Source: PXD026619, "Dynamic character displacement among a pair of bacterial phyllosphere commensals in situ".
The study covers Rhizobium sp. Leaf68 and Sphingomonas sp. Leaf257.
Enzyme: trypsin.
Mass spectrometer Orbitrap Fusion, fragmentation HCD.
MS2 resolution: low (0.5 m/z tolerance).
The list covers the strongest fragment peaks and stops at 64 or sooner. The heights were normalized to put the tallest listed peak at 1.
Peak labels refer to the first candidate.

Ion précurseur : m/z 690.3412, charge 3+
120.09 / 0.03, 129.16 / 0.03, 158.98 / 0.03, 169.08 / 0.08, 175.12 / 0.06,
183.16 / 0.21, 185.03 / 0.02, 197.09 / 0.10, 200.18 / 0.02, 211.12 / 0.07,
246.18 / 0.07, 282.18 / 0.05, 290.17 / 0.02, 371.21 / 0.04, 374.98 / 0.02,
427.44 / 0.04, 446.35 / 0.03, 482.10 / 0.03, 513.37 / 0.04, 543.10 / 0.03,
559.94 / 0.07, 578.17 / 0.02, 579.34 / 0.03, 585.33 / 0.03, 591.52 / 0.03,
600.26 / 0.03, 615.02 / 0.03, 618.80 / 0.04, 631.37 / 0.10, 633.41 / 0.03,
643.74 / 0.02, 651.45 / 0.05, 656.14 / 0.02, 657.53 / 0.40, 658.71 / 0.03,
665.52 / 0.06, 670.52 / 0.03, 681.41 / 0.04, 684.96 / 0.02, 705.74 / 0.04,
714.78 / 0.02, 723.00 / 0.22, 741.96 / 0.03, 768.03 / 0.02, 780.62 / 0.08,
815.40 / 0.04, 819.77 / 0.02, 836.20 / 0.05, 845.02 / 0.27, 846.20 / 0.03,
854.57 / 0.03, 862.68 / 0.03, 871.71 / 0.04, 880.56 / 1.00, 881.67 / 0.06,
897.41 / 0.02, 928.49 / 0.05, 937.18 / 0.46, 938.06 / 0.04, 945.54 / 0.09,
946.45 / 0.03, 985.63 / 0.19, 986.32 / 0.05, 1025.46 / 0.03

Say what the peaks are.
y1 +R at 175.12 | y2 +A at 246.18 | y4 +AE at 446.35 | y6 +AN at 631.37 | y8 +WQ at 945.54 | y11++ +RLD at 665.52 | y12++ +D at 723.00 | y14++ +ED at 845.02 | y15++ +A at 880.56 | y16++ +I at 937.18 | y17++ +P at 985.63 | y17+++ at 657.53 | b2 +VP at 197.09 | a3 at 282.18 | y8 isotope at 946.45

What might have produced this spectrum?
VPIAEDDRLDWQANAEAR
Conf.: very high, 99%

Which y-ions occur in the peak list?
y1, y2, y4, y6, y8, y11, y12, y14, y15, y16 and y17.

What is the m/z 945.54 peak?
m/z 945.54 is identified as y8, representing the last 8 residues (WQANAEAR), charge 1+.